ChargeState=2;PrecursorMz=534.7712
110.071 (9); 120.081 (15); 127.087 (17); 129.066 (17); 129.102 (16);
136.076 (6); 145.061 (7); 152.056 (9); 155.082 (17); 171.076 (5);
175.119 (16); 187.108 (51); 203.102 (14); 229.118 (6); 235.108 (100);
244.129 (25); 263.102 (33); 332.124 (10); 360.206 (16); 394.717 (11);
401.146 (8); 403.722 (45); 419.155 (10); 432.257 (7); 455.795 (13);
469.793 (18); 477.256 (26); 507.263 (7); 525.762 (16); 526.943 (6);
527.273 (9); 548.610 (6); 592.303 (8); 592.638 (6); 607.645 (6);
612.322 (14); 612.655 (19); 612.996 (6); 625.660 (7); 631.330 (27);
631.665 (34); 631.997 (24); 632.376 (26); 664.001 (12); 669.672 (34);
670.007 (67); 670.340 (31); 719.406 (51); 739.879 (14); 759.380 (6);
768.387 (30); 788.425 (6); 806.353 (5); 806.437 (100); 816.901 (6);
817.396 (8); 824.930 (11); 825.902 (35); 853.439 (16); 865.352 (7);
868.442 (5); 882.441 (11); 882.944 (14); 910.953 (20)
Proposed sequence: DFSSVTKER, 99%
Molecular formula: C45H73N13O17; Calculated monoisotopic mass: 1067.5247 Da; Precursor error: +2.9 ppm; Bonds covered: 6 of 8; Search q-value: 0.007; Source protein: Usherin (USH2A, O75445); Organism: Homo sapiens
What each peak is: 175.12 [y1+] | 432.26 [y3+] | 632.38 [y5+] | 719.41 [y6+] | 360.21 [y6++] | 806.44 [y7+] | 403.72 [y7++] | 477.26 [y8++] | 263.10 [b2+] | 788.43 [y7-H2O+] | 394.72 [y7-H2O++] | 332.12 [b3-H2O+] | 419.16 [b4-H2O+] | 235.11 [a2+] | 525.76 [prec-H2O++] | 120.08 [imm(F)]

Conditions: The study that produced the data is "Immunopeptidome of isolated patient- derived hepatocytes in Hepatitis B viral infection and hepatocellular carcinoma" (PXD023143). The sample was obtained from Homo sapiens. The sample: extract: HLA-I bound peptides (immunoprecipitation). Digestion: none; peptides measured without protease treatment. The instrument was Orbitrap Fusion Lumos, and the fragmentation method was HCD.